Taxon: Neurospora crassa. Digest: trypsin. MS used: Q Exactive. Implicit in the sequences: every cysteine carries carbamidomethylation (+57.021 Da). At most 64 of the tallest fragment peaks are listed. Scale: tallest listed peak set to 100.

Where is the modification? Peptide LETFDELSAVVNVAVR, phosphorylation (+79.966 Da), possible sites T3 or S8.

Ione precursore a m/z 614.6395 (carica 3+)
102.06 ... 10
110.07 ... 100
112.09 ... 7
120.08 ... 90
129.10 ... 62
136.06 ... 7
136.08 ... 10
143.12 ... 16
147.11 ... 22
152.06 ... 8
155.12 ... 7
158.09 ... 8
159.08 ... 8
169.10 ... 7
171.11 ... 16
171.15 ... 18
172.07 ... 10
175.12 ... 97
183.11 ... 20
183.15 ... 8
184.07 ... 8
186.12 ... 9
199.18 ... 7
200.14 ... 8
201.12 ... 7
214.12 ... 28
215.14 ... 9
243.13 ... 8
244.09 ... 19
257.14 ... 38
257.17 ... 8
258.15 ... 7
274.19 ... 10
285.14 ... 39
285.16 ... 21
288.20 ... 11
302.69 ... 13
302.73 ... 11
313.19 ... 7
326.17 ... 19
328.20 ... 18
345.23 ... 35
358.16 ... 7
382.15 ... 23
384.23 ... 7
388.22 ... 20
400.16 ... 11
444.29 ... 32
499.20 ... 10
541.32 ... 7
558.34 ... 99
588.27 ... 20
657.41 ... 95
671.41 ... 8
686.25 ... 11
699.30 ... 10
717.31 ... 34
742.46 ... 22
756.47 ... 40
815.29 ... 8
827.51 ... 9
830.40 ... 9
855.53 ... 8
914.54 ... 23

The observation of b5 at 686.25, b6 at 815.29 and y9 at 914.54 is consistent with T3 and inconsistent with S8. The modification lies on T3, hence LET(+79.97)FDELSAVVNVAVR.

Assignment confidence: 0.99
Ions assigned:
imm E	102.06
imm R-NH3	112.09
imm F	120.08
internal AV-CO	143.12
y1-NH3	158.09
internal SA	159.08
internal AV	171.11
y1	175.12
internal LS-H2O	183.11
internal VN-CO	186.12
internal LS	201.12
internal VN	214.12
a2	215.14
b2	243.13
internal SAV	258.15
y2	274.19
internal VVN	313.19
b3-H3PO4	326.17
y3-NH3	328.20
y3	345.23
internal DEL	358.16
internal AVVN	384.23
y4	444.29
y5-NH3	541.32
y5	558.34
b5-H3PO4	588.27
y6	657.41
b5	686.25
b6-H3PO4	717.31
y7	756.47
b6	815.29
y8	827.51
b7-H3PO4	830.40
y9	914.54